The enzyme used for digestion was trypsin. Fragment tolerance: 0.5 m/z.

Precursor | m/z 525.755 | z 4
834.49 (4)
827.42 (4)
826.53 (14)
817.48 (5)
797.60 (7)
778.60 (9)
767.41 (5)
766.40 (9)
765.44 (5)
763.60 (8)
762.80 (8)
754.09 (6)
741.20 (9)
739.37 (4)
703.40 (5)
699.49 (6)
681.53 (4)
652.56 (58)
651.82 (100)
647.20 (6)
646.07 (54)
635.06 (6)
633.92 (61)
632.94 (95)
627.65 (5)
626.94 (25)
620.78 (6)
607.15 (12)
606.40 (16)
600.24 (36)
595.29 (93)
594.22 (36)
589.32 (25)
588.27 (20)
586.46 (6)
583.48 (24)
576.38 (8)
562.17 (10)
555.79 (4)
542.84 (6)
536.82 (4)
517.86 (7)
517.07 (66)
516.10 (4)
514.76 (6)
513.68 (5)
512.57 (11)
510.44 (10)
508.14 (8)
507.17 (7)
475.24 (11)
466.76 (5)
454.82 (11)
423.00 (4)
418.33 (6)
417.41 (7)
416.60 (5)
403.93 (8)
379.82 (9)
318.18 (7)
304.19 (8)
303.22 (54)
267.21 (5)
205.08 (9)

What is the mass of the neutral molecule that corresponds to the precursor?
(m/z − 1.00728) × 4 = 2098.991 Da.

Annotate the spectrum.
303.22 -> y2 +QR; 475.24 -> y4 +GD; 576.38 -> y5 +T; 739.37 -> y6 +Y; 826.53 -> y7 +S; 583.48 -> y10++ +TTH; 699.49 -> y12++ +MT; 778.60 -> y14++ +GT; 595.29 -> y16+++ +VK; 632.94 -> y17+++ +I; 651.82 -> y18+++ +G; 205.08 -> b2 +FG; 318.18 -> b3 +I; 417.41 -> b4 +V; 703.40 -> b7 +KGT; 834.49 -> b8 +M; 681.53 -> b13++; 454.82 -> b13+++; 762.80 -> b14++ +Y; 600.24 -> b17+++ +TGD; 817.48 -> b8-NH3; 827.42 -> y7 isotope

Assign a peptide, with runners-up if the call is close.
1. FGIVKGTMTTTHSYTGDQR	99%

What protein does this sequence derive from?
Glyceraldehyde-3-phosphate dehydrogenase A, chloroplastic (GAPA, P50362), residues 206 to 224.

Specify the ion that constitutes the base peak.
The signal at m/z 651.82 is annotated y18+++: the last 18 residues (GIVKGTMTTTHSYTGDQR), charge 3+.